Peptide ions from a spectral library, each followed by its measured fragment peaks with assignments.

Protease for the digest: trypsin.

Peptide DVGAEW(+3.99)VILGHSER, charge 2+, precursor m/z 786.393
103.123, 93
110.071, 142 [imm(H)]
120.081, 135
129.100, 999
136.073, 143
147.108, 112
156.141, 117
174.155, 578
187.110, 253 [a2]
215.109, 136
223.117, 180
251.128, 83
272.124, 240 [b3]
343.161, 157 [b4]
391.197, 74 [y3]
472.207, 109 [b5]
528.252, 95 [y4]
585.275, 440 [y5]
639.322, 78
649.312, 124
662.279, 72 [b6]
667.315, 116
677.297, 85
685.331, 72
695.317, 123
698.358, 486 [y6]
715.377, 118
732.354, 95
741.360, 121
750.394, 208
761.355, 85
768.392, 146
793.455, 265
811.442, 722 [y7]
910.511, 394 [y8]
1083.555, 94 [y9-17]
1100.588, 362 [y9]
1229.627, 262 [y10]
1357.687, 192 [y12]
1552.768, 104
Match confidence: probable, 90%

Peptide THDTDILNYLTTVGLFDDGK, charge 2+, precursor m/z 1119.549
110.071, 390 [imm(H)]
120.081, 212 [imm(F)]
129.099, 356
174.158, 281
204.129, 371
239.114, 688 [b2]
319.162, 232 [y3]
354.141, 310 [b3]
434.188, 285 [y4]
551.246, 210
570.216, 682 [b5]
581.257, 355 [y5]
655.302, 208 [a6]
683.299, 728 [b6]
694.337, 180 [y6]
751.362, 999 [y7]
778.383, 289
796.385, 433 [b7]
850.433, 328 [y8]
910.422, 356 [b8]
937.421, 192
951.474, 398 [y9]
955.435, 150
983.429, 263
991.506, 153
1027.535, 169
1045.521, 192
1052.528, 551 [y10]
1073.491, 495 [b9]
1101.537, 152
1165.615, 448 [y11]
1168.575, 158 [b10-18]
1186.574, 311 [b10]
1269.629, 181
1328.675, 318 [y12]
1442.722, 377 [y13]
1469.728, 178 [b13-18]
1555.802, 424 [y14]
2220.090, 338
2358.200, 214
Match confidence: confident, 99%

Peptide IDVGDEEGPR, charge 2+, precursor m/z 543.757
102.056, 86 [imm(E)]
120.077, 181
127.081, 93
129.098, 252
130.077, 82
136.075, 108
143.101, 49
145.089, 72
147.105, 110
155.085, 73
157.112, 71
171.122, 197
173.101, 105
175.119, 84 [y1]
183.118, 103
185.126, 53
187.104, 114
199.116, 69
201.122, 222 [a2]
217.094, 55
219.135, 174
229.119, 362 [b2]
244.137, 61
251.109, 98
272.143, 52
308.138, 100
312.167, 44 [y3-17]
329.193, 167 [y3]
458.238, 93 [y4]
587.280, 213 [y5]
665.307, 69
702.304, 175 [y6]
752.335, 79
759.327, 999 [y7]
837.298, 75
858.395, 726 [y8]
886.574, 102
955.415, 57 [y9-18]
973.422, 739 [y9]
987.564, 52
Match confidence: confident, 99%